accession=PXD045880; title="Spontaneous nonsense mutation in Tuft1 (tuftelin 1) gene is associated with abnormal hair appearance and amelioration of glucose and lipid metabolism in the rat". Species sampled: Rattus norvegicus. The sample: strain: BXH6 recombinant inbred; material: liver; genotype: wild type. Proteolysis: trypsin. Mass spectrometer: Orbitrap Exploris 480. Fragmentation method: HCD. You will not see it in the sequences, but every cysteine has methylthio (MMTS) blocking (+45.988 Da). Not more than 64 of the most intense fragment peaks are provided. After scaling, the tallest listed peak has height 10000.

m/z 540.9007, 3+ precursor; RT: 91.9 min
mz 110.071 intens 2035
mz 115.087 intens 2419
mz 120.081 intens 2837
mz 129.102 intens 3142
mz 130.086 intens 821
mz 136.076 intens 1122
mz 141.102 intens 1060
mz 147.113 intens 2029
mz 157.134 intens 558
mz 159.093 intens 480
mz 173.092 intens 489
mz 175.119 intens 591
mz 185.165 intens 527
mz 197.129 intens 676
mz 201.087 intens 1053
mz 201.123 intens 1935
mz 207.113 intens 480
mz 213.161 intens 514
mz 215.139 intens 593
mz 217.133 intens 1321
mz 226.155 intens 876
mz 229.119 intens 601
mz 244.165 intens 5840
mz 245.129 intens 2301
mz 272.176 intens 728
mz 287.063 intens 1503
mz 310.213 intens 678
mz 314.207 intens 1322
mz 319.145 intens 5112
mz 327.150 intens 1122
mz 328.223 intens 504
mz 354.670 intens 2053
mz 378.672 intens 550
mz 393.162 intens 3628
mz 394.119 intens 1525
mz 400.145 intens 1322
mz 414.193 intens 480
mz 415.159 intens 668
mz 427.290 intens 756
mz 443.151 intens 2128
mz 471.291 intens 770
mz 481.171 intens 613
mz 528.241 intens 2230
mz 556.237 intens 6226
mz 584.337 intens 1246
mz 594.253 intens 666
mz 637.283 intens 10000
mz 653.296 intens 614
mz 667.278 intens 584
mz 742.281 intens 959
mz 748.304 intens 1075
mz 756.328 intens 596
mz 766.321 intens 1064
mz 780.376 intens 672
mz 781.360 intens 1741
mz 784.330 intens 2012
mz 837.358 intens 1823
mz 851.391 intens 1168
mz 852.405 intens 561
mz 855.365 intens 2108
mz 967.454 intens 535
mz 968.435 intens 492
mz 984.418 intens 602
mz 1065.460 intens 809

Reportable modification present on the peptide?
Modifications to report: none.

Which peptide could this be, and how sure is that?
GVCHIPMAEPFCPK - confident

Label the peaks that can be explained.
y1 (147.113), y2 (244.165), y3 (393.162), y5 (637.283), y5 2+ (319.145), y6 (766.321), y7 (837.358), y9 (1065.460), b4 (443.151), b5 (556.237), b6 (653.296), b6 2+ (327.150), b7 (784.330), b8 (855.365), b9 (984.418), y1-NH3 (130.086), y2-H2O (226.155), y6-H2O (748.304), a2 (129.102), a4 (415.159), a5 (528.241), int. AE-CO (173.092), int. AE (201.087), int. PF-CO (217.133), int. PF (245.129), int. CH (287.063), int. CHI (400.145), imm H (110.071), imm F (120.081)